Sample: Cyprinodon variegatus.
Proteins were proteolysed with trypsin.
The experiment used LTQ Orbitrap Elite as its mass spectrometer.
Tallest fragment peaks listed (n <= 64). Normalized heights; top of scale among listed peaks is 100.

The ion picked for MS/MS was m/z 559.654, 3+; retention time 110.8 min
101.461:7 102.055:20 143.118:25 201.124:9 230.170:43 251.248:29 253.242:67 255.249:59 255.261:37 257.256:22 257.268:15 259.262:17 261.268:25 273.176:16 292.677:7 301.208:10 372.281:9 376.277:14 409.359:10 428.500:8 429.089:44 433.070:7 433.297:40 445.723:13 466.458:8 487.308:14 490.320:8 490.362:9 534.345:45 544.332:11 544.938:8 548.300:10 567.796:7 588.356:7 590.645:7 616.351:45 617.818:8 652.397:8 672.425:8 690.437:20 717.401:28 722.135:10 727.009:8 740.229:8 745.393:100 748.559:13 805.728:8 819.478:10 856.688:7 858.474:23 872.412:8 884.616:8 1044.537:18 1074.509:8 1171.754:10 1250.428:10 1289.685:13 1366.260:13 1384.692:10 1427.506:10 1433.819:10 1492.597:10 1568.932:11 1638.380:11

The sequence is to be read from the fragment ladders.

The precursor's neutral mass is 1675.940 Da, given m/z 559.654 and charge 3+.

y series | from C-terminus | start H2O + H+ (19.018):
y1 376.277: +357.259 = K(+229.16)
y2 433.297: +57.020 = G
y3 534.345: +101.048 = T
y? 690.437: +156.092 = tentatively R, or G + V, order unknown
y? 819.478: +129.041 = E
What is left from the last y ion to MH+: 857.47 = a gap, left open

Series: b; read from: N-terminus; start: a proton (1.007):
b1 301.208: +300.201 = A with the terminal +229.16
b3 487.308: +186.100 = tentatively S + V, order unknown
b4 616.351: +129.043 = E
b5 745.393: +129.042 = E
b6 858.474: +113.081 = L/I
b? 1044.537: +186.063 = tentatively W, or A + D, or E + G, order unknown

From b 1044.537, y 690.437 and the neutral mass: 57.02 = G
From b 1044.537, y 534.345 and the neutral mass: 99.07 = V

What the steps support is (+229.16)-A<gap 186.100>EELEGVTGK(+229.16); they leave the rest open. L = Leu or Ile.

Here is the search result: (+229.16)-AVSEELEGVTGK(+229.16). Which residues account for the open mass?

VS accounts for the 186.100 gap (calc. 186.100).
Total: 1675.940 Da calculated, 1675.940 Da from the precursor.

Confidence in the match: high, 99%
Fragment assignments: 102.055 imm. E | 230.170 whole tag | 301.208 b1 | 372.281 a2 | 376.277 y1 | 433.297 y2 | 487.308 b3 | 534.345 y3 | 588.356 a4 | 616.351 b4 | 672.425 y5-H2O | 690.437 y5 | 717.401 a5 | 745.393 b5 | 819.478 y6 | 858.474 b6 | 1044.537 b8